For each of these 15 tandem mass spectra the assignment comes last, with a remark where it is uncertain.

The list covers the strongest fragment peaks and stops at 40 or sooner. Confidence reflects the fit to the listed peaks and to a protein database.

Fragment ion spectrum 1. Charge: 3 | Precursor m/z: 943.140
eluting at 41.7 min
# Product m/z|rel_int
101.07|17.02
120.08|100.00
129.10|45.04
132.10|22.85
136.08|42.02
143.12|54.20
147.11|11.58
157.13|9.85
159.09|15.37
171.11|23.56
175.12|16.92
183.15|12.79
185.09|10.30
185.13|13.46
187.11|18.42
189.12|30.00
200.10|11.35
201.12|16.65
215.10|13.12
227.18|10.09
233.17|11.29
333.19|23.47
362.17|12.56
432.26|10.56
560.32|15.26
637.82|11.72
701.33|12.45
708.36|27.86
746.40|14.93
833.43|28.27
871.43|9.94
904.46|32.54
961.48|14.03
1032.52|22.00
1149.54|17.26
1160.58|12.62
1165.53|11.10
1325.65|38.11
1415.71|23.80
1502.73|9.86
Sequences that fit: {"IDFLN(+0.98)NYALFLSPSAQQASWQVSAR": "uncertain", "IDFLNN(+0.98)YALFLSPSAQQASWQVSAR": "uncertain"}
Same sequence; the site is what is uncertain.
Assignments for the leading candidate: 101.07 [Imm-Q]; 120.08 [Imm-F]; 136.08 [Imm-Y]; 157.13 [internal-AL-CO]; 159.09 [Imm-W]; 175.12 [y1+]; 185.09 [internal-SP]; 185.13 [internal-AL]; 187.11 [internal-VS]; 200.10 [internal-AQ]; 201.12 [a2+]; 333.19 [y3+]; 432.26 [y4+]; 560.32 [y5+]; 708.36 [y13++]; 746.40 [y6+]; 833.43 [y7+]; 904.46 [y8+]; 1032.52 [y9+]; 1160.58 [y10+]; 1415.71 [y13+]; 1502.73 [y14+]

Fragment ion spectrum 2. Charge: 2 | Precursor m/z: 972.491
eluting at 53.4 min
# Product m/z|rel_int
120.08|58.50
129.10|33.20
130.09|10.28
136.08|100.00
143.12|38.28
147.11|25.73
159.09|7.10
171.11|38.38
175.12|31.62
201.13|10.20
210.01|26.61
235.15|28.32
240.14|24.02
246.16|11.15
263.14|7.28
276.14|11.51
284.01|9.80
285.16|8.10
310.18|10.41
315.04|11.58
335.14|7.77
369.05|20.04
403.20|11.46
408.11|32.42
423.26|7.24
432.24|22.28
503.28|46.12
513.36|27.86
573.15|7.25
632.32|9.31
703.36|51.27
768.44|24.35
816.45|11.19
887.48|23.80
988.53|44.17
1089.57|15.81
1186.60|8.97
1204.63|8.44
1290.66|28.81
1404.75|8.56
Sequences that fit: {"(+42.01)-KQC(+57.02)QQLQTAIAEAEQR": "uncertain"}
Assignments: 143.12 [a1+]; 171.11 [b1+]; 175.12 [y1+]

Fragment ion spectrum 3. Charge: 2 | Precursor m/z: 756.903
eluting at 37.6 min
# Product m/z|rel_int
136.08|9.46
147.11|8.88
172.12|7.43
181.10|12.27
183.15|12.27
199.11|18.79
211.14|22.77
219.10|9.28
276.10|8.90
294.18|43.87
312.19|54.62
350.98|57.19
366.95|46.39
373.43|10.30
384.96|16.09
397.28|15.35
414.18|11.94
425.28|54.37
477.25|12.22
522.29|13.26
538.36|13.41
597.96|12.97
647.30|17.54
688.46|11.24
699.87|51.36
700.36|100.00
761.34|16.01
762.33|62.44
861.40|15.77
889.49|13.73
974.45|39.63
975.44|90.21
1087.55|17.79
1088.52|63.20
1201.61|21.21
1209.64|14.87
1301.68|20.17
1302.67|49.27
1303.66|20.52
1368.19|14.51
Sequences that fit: {"IPTLLNVDQN(+0.98)QEK": "uncertain", "IPTLLNVDQ(+0.98)NQEK": "outside chance", "IPTLLNVDQNQ(+0.98)EK": "outside chance"}
Same sequence; the site is what is uncertain.
Assignments for the leading candidate: 147.11 [y1+]; 181.10 [internal-PT-H2O]; 183.15 [a2+]; 199.11 [internal-PT]; 211.14 [b2+]; 294.18 [b3-H2O+]; 312.19 [b3+]; 397.28 [a4+]; 425.28 [b4+]; 538.36 [b5+]; 647.30 [y5+]; 700.36 [y12++]; 762.33 [y6+]; 861.40 [y7+]; 975.44 [y8+]; 1088.52 [y9+]; 1201.61 [y10+]

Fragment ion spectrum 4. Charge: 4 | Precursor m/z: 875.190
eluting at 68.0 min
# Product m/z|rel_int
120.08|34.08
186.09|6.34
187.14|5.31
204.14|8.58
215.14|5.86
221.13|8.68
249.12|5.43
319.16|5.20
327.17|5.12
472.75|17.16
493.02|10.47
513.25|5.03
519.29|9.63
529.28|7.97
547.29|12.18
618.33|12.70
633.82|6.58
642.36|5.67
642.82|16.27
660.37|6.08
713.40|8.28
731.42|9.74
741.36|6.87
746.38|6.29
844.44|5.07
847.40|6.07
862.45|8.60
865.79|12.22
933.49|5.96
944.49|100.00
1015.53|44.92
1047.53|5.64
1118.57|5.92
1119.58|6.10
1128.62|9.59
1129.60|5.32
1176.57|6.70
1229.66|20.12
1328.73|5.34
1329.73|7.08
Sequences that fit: {"FTGAGILAMANAGPDTNGSQFFVTLAPTQWLDGK isolated at M+1": "probable"}
Theoretical neutral mass: 3495.7133 Da; Cleavages seen: 17 of 33
Assignments: 120.08 [Imm-F]; 186.09 [internal-AN]; 187.14 [internal-TL-CO]; 204.14 [y2+]; 215.14 [internal-TL]; 221.13 [a2+]; 249.12 [b2+]; 319.16 [y3+]; 327.17 [internal-PTQ]; 472.75 [y8++]; 513.25 [internal-PTQW]; 519.29 [a6+]; 529.28 [b6-H2O+]; 547.29 [b6+]; 618.33 [y5+]; 642.36 [b7-H2O+]; 660.37 [b7+]; 713.40 [b8-H2O+]; 731.42 [b8+]; 741.36 [internal-PTQWLD]; 746.38 [y6+]; 844.44 [b9-H2O+]; 862.45 [b9+]; 933.49 [b10+]; 944.49 [y8+]; 1015.53 [y9+]; 1047.53 [b11+]; 1118.57 [b12+]; 1119.58 [b12+ iso1]; 1128.62 [y10+]; 1229.66 [y11+]; 1328.73 [y12+]; 1329.73 [y12+ iso1]

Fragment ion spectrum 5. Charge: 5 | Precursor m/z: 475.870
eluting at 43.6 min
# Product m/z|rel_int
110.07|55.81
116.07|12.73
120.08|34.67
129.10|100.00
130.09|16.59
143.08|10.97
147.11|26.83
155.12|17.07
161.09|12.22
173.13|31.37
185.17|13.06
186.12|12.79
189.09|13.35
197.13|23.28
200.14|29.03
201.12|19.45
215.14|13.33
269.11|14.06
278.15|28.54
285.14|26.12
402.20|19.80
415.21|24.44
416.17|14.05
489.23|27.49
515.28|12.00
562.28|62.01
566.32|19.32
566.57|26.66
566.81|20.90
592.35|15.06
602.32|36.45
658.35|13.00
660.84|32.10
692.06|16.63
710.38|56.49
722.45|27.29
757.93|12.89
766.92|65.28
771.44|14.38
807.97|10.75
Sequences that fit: {"LSTGKDLKLVVRSTDTVFHMK": "secure"}
Theoretical neutral mass: 2374.3043 Da; Cleavages seen: 10 of 20
Assignments: 110.07 [Imm-H]; 120.08 [Imm-F]; 129.10 [y1-H2O+]; 130.09 [y1-NH3+]; 147.11 [y1+]; 161.09 [internal-ST-CO]; 173.13 [a2+]; 186.12 [internal-GK]; 189.09 [internal-ST]; 201.12 [b2+]; 269.11 [internal-HM]; 278.15 [y2+]; 285.14 [internal-FH]; 402.20 [internal-TGKD]; 415.21 [y3+]; 562.28 [y4+]; 602.32 [b6+]; 660.84 [y11++]; 692.06 [y18+++]; 710.38 [y12++]; 766.92 [y13++]

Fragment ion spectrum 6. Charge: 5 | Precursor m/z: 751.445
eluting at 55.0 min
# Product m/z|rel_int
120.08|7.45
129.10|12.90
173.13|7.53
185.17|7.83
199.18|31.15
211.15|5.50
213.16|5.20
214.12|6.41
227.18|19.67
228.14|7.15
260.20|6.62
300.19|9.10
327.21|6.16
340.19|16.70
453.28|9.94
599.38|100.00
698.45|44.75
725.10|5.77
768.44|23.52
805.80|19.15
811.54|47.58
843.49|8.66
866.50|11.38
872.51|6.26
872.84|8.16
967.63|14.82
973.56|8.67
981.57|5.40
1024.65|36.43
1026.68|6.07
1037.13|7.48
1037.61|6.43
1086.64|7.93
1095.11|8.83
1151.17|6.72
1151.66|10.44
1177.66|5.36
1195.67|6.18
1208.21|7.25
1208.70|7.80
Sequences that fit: {"LLTGSSYKVEVKIKPSTLQVENISIGGVLVPLELK isolated at M+1": "uncertain", "LLTGSSYKVEVKIKPSTLQVEN(+0.98)ISIGGVLVPLELK": "outside chance", "LLTGSSYKVEVKIKPSTLQ(+0.98)VENISIGGVLVPLELK": "outside chance"}
Assignments for the leading candidate: 129.10 [y1-H2O+]; 185.17 [internal-VL-CO]; 199.18 [a2+]; 211.15 [internal-PL]; 213.16 [internal-VL]; 214.12 [internal-GGV]; 227.18 [b2+]; 228.14 [internal-QV]; 260.20 [y2+]; 300.19 [y5++]; 327.21 [internal-IGGV]; 340.19 [internal-PLE]; 453.28 [internal-PLEL]; 599.38 [y5+]; 698.45 [y6+]; 805.80 [b22+++]; 811.54 [y7+]; 843.49 [b23+++]; 967.63 [y9+]; 1024.65 [y10+]; 1086.64 [b20++]; 1151.17 [b21++]; 1177.66 [b11+]

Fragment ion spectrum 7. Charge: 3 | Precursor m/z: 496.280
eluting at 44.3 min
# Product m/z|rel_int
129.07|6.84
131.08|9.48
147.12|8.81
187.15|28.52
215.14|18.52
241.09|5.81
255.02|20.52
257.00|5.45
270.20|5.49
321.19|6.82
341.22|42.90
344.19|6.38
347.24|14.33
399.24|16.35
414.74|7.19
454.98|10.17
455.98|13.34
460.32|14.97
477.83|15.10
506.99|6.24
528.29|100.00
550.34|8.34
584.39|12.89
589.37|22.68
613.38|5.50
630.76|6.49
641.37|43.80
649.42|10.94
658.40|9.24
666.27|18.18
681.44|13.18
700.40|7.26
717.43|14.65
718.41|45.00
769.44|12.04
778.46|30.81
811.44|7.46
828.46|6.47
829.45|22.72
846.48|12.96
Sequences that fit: {"RLEELQQ(+0.98)ELSLK": "probable"}
Theoretical neutral mass: 1485.8039 Da; Cleavages seen: 9 of 11
Assignments: 147.12 [y1+]; 270.20 [b2+]; 321.19 [b5++]; 347.24 [y3+]; 399.24 [b3+]; 414.74 [y7-H2O++]; 460.32 [y4+]; 528.29 [b4+]; 589.37 [y5+]; 613.38 [a5+]; 641.37 [b5+]; 700.40 [y6-H2O+]; 718.41 [y6+]; 769.44 [b6+]; 828.46 [y7-H2O+]; 829.45 [y7-NH3+]; 846.48 [y7+]

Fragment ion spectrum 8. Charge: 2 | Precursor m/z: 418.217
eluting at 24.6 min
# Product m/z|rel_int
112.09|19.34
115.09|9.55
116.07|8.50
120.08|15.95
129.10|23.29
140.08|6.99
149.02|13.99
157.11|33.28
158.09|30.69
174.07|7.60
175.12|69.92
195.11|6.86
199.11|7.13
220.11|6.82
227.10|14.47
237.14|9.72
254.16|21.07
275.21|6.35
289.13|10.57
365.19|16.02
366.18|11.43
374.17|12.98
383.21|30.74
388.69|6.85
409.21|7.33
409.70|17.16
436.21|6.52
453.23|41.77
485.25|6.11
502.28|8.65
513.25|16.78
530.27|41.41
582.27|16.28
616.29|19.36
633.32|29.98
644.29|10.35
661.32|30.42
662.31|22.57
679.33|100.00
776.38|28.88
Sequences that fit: {"RPEFMR": "secure"}
Theoretical neutral mass: 834.4170 Da; Cleavages seen: 5 of 5
Assignments: 112.09 [Imm-R-NH3]; 120.08 [Imm-F]; 157.11 [y1-H2O+]; 158.09 [y1-NH3+]; 175.12 [y1+]; 199.11 [internal-PE-CO]; 227.10 [internal-PE]; 237.14 [b2-NH3+]; 254.16 [b2+]; 289.13 [y2-NH3+]; 365.19 [b3-H2O+]; 366.18 [b3-NH3+]; 374.17 [internal-PEF]; 383.21 [b3+]; 409.21 [precursor-H2O++]; 409.70 [precursor-NH3++]; 436.21 [y3-NH3+]; 453.23 [y3+]; 502.28 [a4+]; 513.25 [b4-NH3+]; 530.27 [b4+]; 582.27 [y4+]; 633.32 [a5+]; 644.29 [b5-NH3+]; 661.32 [b5+]; 662.31 [y5-NH3+]; 679.33 [y5+]

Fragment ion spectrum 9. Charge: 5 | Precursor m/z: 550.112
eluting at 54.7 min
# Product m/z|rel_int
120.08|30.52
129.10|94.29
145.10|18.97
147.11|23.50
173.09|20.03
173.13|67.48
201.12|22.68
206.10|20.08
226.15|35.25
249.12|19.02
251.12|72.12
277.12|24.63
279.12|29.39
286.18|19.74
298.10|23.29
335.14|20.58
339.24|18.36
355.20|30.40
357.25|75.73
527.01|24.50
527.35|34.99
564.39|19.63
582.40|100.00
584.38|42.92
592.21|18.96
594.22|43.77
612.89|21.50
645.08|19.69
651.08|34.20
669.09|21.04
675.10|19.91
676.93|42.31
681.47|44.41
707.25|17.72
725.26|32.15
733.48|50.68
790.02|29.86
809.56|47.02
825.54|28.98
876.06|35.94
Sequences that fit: {"MFEGEMASLTAILKTNTVKVPKPIK": "secure"}
Theoretical neutral mass: 2745.5173 Da; Cleavages seen: 15 of 24
Assignments: 120.08 [Imm-F]; 129.10 [y1-H2O+]; 145.10 [internal-TA-CO]; 147.11 [y1+]; 173.09 [internal-TA]; 173.13 [internal-SL-CO]; 201.12 [internal-SL]; 226.15 [internal-PK]; 249.12 [internal-FE-CO]; 251.12 [a2+]; 277.12 [internal-FE]; 279.12 [b2+]; 286.18 [internal-LTA]; 339.24 [y3-H2O+]; 357.25 [y3+]; 527.01 [y14+++]; 527.35 [y14+++ iso1]; 582.40 [y5+]; 584.38 [y16+++]; 594.22 [b5+]; 612.89 [y11++]; 651.08 [y18+++]; 676.93 [y12++]; 681.47 [y6+]; 707.25 [b6-H2O+]; 725.26 [b6+]; 733.48 [y13++]; 790.02 [y14++]; 809.56 [y7+]; 825.54 [y15++]; 876.06 [y16++]

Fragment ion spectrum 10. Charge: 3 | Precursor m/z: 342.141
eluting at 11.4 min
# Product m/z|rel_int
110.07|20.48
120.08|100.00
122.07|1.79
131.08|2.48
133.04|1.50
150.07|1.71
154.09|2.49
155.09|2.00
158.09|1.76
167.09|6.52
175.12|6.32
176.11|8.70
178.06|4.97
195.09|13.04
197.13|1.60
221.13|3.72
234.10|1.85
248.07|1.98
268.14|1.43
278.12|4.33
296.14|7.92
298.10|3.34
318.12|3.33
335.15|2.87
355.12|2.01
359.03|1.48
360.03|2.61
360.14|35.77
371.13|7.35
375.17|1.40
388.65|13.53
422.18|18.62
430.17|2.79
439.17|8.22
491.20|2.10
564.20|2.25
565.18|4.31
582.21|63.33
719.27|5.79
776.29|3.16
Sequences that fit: {"FTGHC(+57.02)SC(+57.02)R": "secure"}
Theoretical neutral mass: 1023.4015 Da; Cleavages seen: 7 of 7
Assignments: 110.07 [Imm-H]; 120.08 [Imm-F]; 133.04 [Imm-C(cam)]; 158.09 [y1-NH3+]; 167.09 [internal-GH-CO]; 175.12 [y1+]; 195.09 [internal-GH]; 221.13 [a2+]; 248.07 [internal-C(+57.02)S]; 278.12 [internal-TGH-H2O]; 296.14 [internal-TGH]; 298.10 [internal-HC(+57.02)]; 318.12 [y2-NH3+]; 335.15 [y2+]; 355.12 [internal-GHC(+57.02)]; 360.14 [y5++]; 388.65 [y6++]; 422.18 [y3+]; 430.17 [y7-H2O++]; 439.17 [y7++]; 564.20 [y4-H2O+]; 565.18 [y4-NH3+]; 582.21 [y4+]; 719.27 [y5+]; 776.29 [y6+]

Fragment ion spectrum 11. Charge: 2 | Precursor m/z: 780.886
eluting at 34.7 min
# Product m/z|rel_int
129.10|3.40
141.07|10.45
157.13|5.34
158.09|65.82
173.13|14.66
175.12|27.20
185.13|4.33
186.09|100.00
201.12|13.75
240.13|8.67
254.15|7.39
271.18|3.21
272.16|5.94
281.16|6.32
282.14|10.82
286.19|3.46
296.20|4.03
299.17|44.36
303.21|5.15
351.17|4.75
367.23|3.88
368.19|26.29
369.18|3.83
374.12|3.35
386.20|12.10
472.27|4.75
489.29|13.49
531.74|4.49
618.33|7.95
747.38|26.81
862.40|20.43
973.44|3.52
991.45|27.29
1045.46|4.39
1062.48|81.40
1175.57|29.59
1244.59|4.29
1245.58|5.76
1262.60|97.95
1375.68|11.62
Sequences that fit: {"NAISIAEDEEWKR": "secure"}
Theoretical neutral mass: 1559.7580 Da; Cleavages seen: 11 of 12
Assignments: 157.13 [internal-AI-CO]; 158.09 [a2+]; 173.13 [internal-IS-CO]; 175.12 [y1+]; 185.13 [internal-AI]; 186.09 [b2+]; 201.12 [internal-IS]; 254.15 [internal-AIS-H2O]; 271.18 [a3+]; 272.16 [internal-AIS]; 281.16 [b3-H2O+]; 282.14 [b3-NH3+]; 286.19 [y2-NH3+]; 299.17 [b3+]; 303.21 [y2+]; 368.19 [b4-H2O+]; 369.18 [b4-NH3+]; 374.12 [internal-EDE]; 386.20 [b4+]; 472.27 [y3-NH3+]; 489.29 [y3+]; 531.74 [y8++]; 618.33 [y4+]; 747.38 [y5+]; 862.40 [y6+]; 973.44 [y7-H2O+]; 991.45 [y7+]; 1045.46 [y8-NH3+]; 1062.48 [y8+]; 1175.57 [y9+]; 1244.59 [y10-H2O+]; 1245.58 [y10-NH3+]; 1262.60 [y10+]; 1375.68 [y11+]

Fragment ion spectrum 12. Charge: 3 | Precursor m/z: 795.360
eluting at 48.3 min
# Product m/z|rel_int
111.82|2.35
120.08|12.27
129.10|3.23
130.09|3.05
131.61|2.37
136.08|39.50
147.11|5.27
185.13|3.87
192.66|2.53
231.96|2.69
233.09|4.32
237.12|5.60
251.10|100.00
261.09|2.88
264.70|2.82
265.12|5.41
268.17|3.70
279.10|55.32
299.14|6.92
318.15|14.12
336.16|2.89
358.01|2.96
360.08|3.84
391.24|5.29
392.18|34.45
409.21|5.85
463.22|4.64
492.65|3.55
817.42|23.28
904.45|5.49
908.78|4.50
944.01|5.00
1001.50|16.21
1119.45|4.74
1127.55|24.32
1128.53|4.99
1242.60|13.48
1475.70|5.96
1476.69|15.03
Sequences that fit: {"DYLATYYSFDGSPSPEAEMLK": "probable"}
Theoretical neutral mass: 2383.0566 Da; Cleavages seen: 8 of 20
Assignments: 120.08 [Imm-F]; 129.10 [y1-H2O+]; 130.09 [y1-NH3+]; 136.08 [Imm-Y]; 147.11 [y1+]; 185.13 [internal-LA]; 237.12 [internal-TY-CO]; 251.10 [a2+]; 261.09 [b2-H2O+]; 265.12 [internal-TY]; 279.10 [b2+]; 318.15 [internal-ATY-H2O]; 336.16 [internal-ATY]; 391.24 [y3+]; 392.18 [b3+]; 409.21 [y7++]; 463.22 [b4+]; 817.42 [y7+]; 904.45 [y8+]; 1001.50 [y9+]; 1127.55 [y11-H2O+]; 1128.53 [y11-NH3+]

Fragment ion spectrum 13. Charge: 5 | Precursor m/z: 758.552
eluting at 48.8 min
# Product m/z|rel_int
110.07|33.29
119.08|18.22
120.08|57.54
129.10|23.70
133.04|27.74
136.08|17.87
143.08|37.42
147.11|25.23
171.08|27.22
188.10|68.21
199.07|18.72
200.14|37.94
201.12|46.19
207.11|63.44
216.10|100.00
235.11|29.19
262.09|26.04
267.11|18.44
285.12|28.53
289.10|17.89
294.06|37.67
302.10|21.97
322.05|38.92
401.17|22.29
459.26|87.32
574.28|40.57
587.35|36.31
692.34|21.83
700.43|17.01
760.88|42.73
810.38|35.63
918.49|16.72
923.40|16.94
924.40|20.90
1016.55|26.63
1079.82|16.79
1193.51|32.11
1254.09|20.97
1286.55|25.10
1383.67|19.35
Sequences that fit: {"NTSFTC(+57.02)QNEQAHTLETEYIHDETGGSHIKPQSK isolated at M+1": "probable"}
Theoretical neutral mass: 3786.7180 Da; Cleavages seen: 9 of 32
Assignments: 110.07 [Imm-H]; 120.08 [Imm-F]; 129.10 [y1-H2O+]; 133.04 [Imm-C(cam)]; 136.08 [Imm-Y]; 147.11 [y1+]; 188.10 [a2+]; 199.07 [b2-NH3+]; 207.11 [internal-SF-CO]; 216.10 [b2+]; 235.11 [internal-SF]; 262.09 [internal-TC(+57.02)]; 285.12 [b3-H2O+]; 289.10 [internal-C(+57.02)Q]; 459.26 [y4+]; 587.35 [y5+]; 692.34 [y13++]; 700.43 [y6+]; 760.88 [y14++]; 923.40 [b16-NH3++]; 1079.82 [y28+++]; 1254.09 [y22++]; 1383.67 [y13+]

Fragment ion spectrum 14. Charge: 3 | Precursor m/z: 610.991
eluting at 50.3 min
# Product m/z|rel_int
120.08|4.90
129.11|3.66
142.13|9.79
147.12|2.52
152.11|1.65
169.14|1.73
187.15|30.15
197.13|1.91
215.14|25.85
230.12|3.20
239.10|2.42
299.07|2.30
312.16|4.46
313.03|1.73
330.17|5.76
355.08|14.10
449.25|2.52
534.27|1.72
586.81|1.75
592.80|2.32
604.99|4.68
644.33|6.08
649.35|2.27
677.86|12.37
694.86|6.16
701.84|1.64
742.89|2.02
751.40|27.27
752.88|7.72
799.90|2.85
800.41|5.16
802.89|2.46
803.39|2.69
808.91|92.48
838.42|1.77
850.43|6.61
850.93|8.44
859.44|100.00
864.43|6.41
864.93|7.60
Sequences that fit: {"ITDFGLAREWHRTTK": "probable"}
Theoretical neutral mass: 1829.9537 Da; Cleavages seen: 6 of 14
Assignments: 120.08 [Imm-F]; 592.80 [y9++]; 604.99 [precursor-H2O+++]; 649.35 [y10++]; 677.86 [y11++]; 742.89 [y12-NH3++]; 751.40 [y12++]; 799.90 [y13-H2O++]; 800.41 [y13-NH3++]; 808.91 [y13++]; 850.43 [y14-H2O++]; 850.93 [y14-NH3++]; 859.44 [y14++]

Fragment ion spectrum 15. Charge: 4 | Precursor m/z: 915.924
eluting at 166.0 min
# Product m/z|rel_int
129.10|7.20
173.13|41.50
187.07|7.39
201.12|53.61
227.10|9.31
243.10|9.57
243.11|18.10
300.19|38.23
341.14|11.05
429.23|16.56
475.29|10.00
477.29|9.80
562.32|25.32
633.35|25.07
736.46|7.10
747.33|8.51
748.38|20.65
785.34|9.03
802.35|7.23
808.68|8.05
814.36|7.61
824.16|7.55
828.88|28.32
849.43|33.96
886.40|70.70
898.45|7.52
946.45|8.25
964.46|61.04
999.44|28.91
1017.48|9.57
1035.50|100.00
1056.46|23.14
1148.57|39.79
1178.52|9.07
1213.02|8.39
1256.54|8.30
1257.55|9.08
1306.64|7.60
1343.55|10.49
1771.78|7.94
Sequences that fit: {"SLVEPKEDEKGDDVDDPENQNSALADTDASGGLTK isolated at M+1": "favoured", "SLVEPKEDEKGDDVDDPENQN(+0.98)SALADTDASGGLTK": "outside chance"}
Assignments for the leading candidate: 129.10 [y1-H2O+]; 173.13 [a2+]; 187.07 [internal-AD]; 201.12 [b2+]; 227.10 [internal-EP]; 243.11 [internal-NQ]; 300.19 [b3+]; 341.14 [internal-PEN]; 429.23 [b4+]; 475.29 [y5+]; 562.32 [y6+]; 633.35 [y7+]; 747.33 [b20+++]; 748.38 [y8+]; 785.34 [b21+++]; 814.36 [b22+++]; 828.88 [b15++]; 849.43 [y9+]; 886.40 [b16++]; 898.45 [b8+]; 946.45 [y10-H2O+]; 964.46 [y10+]; 999.44 [b18++]; 1017.48 [y11-H2O+]; 1035.50 [y11+]; 1056.46 [b19++]; 1148.57 [y12+]; 1256.54 [b23++]; 1306.64 [y14+]; 1771.78 [b16+]

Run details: Taxon: Homo sapiens. Protease for the digest: trypsin. Frag. method: HCD.